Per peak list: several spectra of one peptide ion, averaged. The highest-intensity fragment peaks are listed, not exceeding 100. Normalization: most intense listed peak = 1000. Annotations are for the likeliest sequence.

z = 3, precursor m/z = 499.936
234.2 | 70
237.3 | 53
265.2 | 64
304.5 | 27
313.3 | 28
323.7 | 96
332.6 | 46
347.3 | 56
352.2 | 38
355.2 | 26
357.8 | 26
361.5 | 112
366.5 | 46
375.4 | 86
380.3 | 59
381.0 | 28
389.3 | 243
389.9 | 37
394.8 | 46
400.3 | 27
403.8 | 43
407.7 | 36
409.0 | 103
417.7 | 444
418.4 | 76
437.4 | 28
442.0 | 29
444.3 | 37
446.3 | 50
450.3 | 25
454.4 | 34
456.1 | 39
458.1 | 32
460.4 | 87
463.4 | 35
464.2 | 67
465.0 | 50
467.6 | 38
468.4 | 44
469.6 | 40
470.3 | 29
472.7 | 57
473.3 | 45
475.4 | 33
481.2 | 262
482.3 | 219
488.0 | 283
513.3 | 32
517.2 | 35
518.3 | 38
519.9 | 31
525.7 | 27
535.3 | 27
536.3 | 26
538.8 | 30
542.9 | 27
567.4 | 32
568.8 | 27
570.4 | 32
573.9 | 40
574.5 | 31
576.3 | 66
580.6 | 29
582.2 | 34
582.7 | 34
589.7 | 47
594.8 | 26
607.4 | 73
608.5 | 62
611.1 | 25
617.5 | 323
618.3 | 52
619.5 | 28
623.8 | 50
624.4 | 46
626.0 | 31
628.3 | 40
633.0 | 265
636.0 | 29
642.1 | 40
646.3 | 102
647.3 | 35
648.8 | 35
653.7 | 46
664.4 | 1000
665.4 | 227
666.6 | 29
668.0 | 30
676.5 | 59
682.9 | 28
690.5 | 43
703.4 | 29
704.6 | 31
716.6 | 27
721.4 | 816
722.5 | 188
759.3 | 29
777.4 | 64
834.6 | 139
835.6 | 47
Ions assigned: 234.2 is y2 +SK | 347.3 is y3 +L | 460.4 is y4 +I | 607.4 is y5 +F | 721.4 is y7 +GG | 361.5 is y7(2+) | 834.6 is y8 +I | 617.5 is y12(2+) | 265.2 is b2 +TY | 352.2 is b3 +S | 777.4 is b7 | 389.3 is b7(2+) | 633.0 is b12(2+) | 646.3 is b6-H2O | 409.0 is b8-H2O(2+) or y8-H2O(2+) | 417.7 is b8(2+) or y8(2+) | 664.4 is b6 or y6 | 722.5 is y7 isotope | 835.6 is y8 isotope
First choice: TYSPSQIGGFILSK 99%
Mods: none
Elemental formula: C69H108N16O21
Theoretical neutral mass: 1496.7875 Da
From protein: Iron-sulfur cluster biogenesis chaperone, mitochondrial (ssc1, P22774)
Order taken from the database: T1-Y2, P4-Q6, S13-K14

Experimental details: Organism(s): Schizosaccharomyces pombe. How were the ions fragmented? By CID. Fragment masses are of low resolution, good to about 0.5 m/z.